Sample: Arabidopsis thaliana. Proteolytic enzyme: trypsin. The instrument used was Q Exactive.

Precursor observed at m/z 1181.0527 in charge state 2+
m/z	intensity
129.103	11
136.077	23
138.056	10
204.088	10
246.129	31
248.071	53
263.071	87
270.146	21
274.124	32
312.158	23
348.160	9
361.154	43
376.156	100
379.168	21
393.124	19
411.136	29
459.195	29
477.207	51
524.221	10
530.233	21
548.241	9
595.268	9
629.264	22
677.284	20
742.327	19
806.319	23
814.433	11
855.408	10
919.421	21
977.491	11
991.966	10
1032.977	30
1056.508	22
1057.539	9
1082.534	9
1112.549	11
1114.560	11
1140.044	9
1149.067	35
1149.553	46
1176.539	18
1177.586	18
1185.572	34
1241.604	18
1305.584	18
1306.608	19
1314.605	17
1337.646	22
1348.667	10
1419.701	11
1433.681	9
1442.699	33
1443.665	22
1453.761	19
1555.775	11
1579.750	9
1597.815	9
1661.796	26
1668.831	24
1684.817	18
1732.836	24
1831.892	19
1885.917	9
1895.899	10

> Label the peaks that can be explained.
379.168 -> y3; 629.264 -> y5; 1056.508 -> y9; 1314.605 -> y11; 1442.699 -> y12; 1555.775 -> y13; 1684.817 -> y14; 263.071 -> b2; 376.156 -> b3; 477.207 -> b4; 548.241 -> b5; 677.284 -> b6; 806.319 -> b7; 919.421 -> b8; 1176.539 -> b10; 1305.584 -> b11; 1433.681 -> b12; 1661.796 -> b14; 1732.836 -> b15; 1895.899 -> b16; 991.966 -> b17 2+; 361.154 -> y3-H2O; 312.158 -> b3-CH4SO; 459.195 -> b4-H2O; 530.233 -> b5-H2O; 742.327 -> b7-CH4SO; 855.408 -> b8-CH4SO; 1112.549 -> b10-CH4SO; 1668.831 -> b15-CH4SO; 348.160 -> a3; 246.129 -> internal C[+57.0215]L-CO; 248.071 -> internal SC[+57.0215]; 274.124 -> internal C[+57.0215]L; 393.124 -> internal YSC[+57.0215]-H2O; 411.136 -> internal YSC[+57.0215]; 524.221 -> internal YSC[+57.0215]L; 136.077 -> Imm-Y

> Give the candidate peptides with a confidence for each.
1. M[+15.9949]DLTAEELKEEKDLAYSC[+57.0215]LS: 99%

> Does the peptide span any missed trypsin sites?
The chain stayed uncut after K9 and K12, which makes 2.

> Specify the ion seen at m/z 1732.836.
m/z 1732.836, ion b15, the first 15 residues (MDLTAEELKEEKDLA), charge 1+.

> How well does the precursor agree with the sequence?
Theory gives m/z 1181.0454; the error is then +6.1 ppm.